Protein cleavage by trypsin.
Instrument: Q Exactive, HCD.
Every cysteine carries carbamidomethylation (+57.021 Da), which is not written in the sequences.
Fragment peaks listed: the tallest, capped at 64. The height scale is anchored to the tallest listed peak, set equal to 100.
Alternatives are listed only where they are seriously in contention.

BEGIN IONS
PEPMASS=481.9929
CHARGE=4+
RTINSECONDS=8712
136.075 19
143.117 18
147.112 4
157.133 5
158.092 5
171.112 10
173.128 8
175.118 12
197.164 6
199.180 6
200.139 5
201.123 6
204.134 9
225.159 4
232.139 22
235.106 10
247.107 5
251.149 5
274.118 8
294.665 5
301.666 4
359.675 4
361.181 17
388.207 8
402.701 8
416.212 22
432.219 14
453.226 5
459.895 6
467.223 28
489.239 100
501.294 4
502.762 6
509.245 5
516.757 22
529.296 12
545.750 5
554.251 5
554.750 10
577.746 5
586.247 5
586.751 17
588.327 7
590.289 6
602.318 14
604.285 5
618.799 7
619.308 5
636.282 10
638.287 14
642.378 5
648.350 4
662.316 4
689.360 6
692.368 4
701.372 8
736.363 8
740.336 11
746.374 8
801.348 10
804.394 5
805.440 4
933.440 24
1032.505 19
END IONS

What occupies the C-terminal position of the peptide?
Arginine, R.

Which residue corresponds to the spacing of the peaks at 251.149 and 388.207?
Gap 137.058: histidine (H), residue mass 137.059.

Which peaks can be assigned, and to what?
175.118: y1, 232.139: y2, 361.181: y3, 432.219: y4, 489.239: y5, 602.318: y6, 301.666: y6 2+, 746.374: y8, 251.149: b2, 388.207: b3, 501.294: b4, 588.327: b5, 294.665: b5 2+, 804.394: b7, 402.701: b7 2+, 933.440: b8, 467.223: b8 2+, 1032.505: b9, 516.757: b9 2+, 590.289: b10 2+, 618.799: b11 2+, 662.316: b12 2+, 158.092: y1-NH3, 143.117: internal LG-CO, 171.112: internal LG, 173.128: internal IS-CO, 201.123: internal IS

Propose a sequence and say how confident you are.
LHHISTDEVFGSLGAEGR (99%)

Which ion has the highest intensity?
Peak m/z 489.239 -> y5: the last 5 residues (GAEGR), charge 1+.